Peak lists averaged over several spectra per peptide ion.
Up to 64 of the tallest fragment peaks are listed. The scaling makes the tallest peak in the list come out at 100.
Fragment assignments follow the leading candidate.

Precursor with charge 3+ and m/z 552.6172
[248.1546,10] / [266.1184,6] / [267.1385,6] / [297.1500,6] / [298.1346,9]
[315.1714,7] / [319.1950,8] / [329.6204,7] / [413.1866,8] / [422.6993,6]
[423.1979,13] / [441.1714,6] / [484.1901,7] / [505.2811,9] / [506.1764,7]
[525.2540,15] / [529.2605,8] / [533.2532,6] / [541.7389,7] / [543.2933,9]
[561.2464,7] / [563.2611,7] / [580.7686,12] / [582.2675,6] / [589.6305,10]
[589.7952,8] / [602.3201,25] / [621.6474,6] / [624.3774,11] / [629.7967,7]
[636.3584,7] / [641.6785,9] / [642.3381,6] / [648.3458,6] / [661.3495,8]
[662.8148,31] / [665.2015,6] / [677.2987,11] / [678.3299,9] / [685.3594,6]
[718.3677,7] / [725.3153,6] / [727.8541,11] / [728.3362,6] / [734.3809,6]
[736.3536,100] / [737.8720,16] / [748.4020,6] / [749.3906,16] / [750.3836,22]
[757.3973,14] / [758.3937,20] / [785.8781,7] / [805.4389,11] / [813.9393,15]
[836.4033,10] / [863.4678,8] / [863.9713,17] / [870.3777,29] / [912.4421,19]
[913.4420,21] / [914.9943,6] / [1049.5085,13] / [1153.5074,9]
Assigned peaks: 248.1546 -> y2+, 319.1950 -> y3+, 505.2811 -> y4+, 602.3201 -> y5+, 749.3906 -> y6+, 912.4421 -> y7+, 1049.5085 -> y8+, 525.2540 -> y8++, 662.8148 -> y10++, 736.3536 -> y11++, 580.7686 -> y9-NH3++, 727.8541 -> y11-NH3++, 413.1866 -> internal FQH, 423.1979 -> internal FFQ, 913.4420 -> y7+ isotope
Matches: {"ALFFQHYFPWATK": "99%"}
Mods: none | Chemical formula: C85H110N18O17 | Share of listed intensity explained: 42% | Backbone bonds with an ion: 9 of 12 | Order not fixed by the main ion series: A1-L2, F4-Q5, T12-K13

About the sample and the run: Organism(s): Zea mays. How were the ions fragmented? By CID.